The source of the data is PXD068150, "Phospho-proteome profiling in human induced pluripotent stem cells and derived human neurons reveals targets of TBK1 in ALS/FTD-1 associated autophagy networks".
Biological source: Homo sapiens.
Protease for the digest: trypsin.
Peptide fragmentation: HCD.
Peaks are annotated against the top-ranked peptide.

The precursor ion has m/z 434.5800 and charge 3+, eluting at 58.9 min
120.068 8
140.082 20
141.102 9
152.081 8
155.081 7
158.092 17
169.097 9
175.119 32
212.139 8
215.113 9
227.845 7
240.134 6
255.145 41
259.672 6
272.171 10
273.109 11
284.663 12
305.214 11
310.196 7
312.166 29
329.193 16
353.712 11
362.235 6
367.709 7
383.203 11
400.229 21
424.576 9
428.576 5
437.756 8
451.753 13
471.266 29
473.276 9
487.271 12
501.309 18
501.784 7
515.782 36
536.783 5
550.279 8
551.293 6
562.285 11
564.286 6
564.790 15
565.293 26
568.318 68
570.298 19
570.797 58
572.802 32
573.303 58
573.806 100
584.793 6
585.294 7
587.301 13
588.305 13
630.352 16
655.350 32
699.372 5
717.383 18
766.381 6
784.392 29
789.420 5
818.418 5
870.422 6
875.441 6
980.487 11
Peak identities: int. PA-28 = 141.10, int. GP = 155.08, y(1)-17 = 158.09, int. PA = 169.10, y(1) = 175.12, int. PAA = 240.13, y(2)-17 = 255.15, b(2)^2 = 259.67, y(2) = 272.17, y(6)^2 = 284.66, tag ion = 305.21, y(3)-17 = 312.17, y(3) = 329.19, b(1) = 362.24, b(4)^2 = 367.71, y(4)-17 = 383.20, y(4) = 400.23, precursor-18^3 = 428.58, b(6)^2 = 451.75, y(5) = 471.27, b(7)^2 = 487.27, b(2)-17 = 501.31, b(8)^2 = 515.78, y(6)-17 = 551.29, y(6) = 568.32, b(3)-17 = 630.35, y(7) = 655.35, b(4)-17 = 717.38, y(8)-18 = 766.38, y(8) = 784.39
Possible identities: {"(+304.21)-GRESPAAGPR": 0.99}
Molecular formula: C48[13C]7H93N17[15N]2O17
Precursor mass error: +0.7 ppm
Share of listed intensity explained: 50%
Protein match: Bromodomain adjacent to zinc finger domain protein 2A (BAZ2A, Q9UIF9)
Species: Homo sapiens
Residues the ladder does not order: none